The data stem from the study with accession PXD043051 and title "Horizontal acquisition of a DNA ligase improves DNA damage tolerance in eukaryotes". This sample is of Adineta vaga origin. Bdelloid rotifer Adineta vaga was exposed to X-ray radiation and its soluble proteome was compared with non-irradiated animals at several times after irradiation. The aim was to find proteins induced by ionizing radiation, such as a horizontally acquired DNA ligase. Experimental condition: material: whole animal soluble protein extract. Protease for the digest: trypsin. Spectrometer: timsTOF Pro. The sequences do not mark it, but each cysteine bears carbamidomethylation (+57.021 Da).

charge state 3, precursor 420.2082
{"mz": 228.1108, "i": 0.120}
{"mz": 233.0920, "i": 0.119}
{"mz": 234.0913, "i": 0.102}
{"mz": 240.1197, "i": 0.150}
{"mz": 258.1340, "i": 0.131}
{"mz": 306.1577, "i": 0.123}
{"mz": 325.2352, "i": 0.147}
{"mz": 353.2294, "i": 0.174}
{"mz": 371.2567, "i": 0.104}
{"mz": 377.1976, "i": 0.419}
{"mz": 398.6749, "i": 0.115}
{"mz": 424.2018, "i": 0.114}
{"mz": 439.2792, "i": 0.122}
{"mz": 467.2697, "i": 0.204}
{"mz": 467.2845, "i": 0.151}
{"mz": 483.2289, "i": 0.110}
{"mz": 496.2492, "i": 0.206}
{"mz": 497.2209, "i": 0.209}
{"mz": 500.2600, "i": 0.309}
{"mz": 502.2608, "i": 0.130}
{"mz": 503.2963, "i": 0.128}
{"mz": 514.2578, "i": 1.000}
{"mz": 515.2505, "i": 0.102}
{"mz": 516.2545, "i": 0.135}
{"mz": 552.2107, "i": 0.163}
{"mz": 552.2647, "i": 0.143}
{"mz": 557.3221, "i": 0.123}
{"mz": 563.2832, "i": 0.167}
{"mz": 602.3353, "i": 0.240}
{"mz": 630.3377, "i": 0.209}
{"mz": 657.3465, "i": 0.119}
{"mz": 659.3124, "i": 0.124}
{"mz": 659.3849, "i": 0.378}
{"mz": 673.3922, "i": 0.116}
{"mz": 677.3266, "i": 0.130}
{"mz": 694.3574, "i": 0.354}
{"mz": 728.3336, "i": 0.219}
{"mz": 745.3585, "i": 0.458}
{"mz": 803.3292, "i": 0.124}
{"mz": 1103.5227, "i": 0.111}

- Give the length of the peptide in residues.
  The peptide is 10 residues long.

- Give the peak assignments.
  y2	306.1577
y3	377.1976
y4	514.2578
b3	353.2294
b4	467.2697
b5	630.3377
b6	745.3585
y4-NH3	497.2209
b6-NH3	728.3336
a3	325.2352
a4	439.2792

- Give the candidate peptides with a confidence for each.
  1. RPVNYDHAMR (prob. 0.99)

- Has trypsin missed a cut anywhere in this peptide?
  No, none.

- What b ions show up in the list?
  b3, b4, b5 and b6.

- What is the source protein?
  Iron hydrogenase large subunit C-terminal domain-containing protein (XAT740_LOCUS17622, A0A814N1B5, Adineta ricciae), residues 656 to 665 (other genes whose proteins hold it: 7).